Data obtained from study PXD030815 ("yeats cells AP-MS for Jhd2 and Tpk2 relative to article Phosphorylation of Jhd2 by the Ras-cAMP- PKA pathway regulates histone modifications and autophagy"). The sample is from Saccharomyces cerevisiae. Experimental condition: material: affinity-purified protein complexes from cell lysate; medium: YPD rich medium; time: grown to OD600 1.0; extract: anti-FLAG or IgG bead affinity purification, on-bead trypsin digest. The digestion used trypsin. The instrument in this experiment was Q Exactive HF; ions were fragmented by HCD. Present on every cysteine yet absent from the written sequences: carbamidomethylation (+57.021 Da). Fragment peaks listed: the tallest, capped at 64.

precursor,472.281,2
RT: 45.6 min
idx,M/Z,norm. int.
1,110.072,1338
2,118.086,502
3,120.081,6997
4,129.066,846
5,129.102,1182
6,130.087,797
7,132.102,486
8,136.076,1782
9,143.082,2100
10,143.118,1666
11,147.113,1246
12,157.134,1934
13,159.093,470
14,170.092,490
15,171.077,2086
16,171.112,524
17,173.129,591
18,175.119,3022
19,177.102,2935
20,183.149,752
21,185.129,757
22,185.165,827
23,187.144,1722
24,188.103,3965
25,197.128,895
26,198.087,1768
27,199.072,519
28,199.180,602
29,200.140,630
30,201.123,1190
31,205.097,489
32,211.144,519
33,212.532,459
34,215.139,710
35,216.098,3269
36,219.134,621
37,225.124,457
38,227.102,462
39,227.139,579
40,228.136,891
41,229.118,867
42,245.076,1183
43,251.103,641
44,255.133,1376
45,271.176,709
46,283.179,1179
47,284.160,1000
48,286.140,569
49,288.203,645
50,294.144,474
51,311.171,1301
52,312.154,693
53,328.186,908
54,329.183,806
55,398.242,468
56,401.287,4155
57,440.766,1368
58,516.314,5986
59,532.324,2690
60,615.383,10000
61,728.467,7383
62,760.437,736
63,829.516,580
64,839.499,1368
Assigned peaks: y1 +R (175.119) | y2 +L (288.203) | y3 +L (401.287) | y4 +D (516.314) | y5 +V (615.383) | y6 +L (728.467) | y7 +T (829.516) | b2 +NT (216.098) | b3 +L (329.183) | y2-NH3 (271.176) | b2-H2O (198.087) | b2-NH3 (199.072) | b3-H2O (311.171) | b3-NH3 (312.154) | a2 (188.103) | internal-TL-CO (187.144) | internal-TL-H2O (197.128) | internal-DL-CO (201.123) | internal-TL (215.139) | internal-DL (229.118) | internal-LVD (328.186)
Top hit: NTLVDLLR (confidence 99%)
Formula: C41H74N12O13
Theoretical neutral mass: 942.5498 Da
Bonds covered: 7 of 7
Protein's organism: Saccharomyces cerevisiae
Observed mass: 942.547 Da
Order taken from the database: none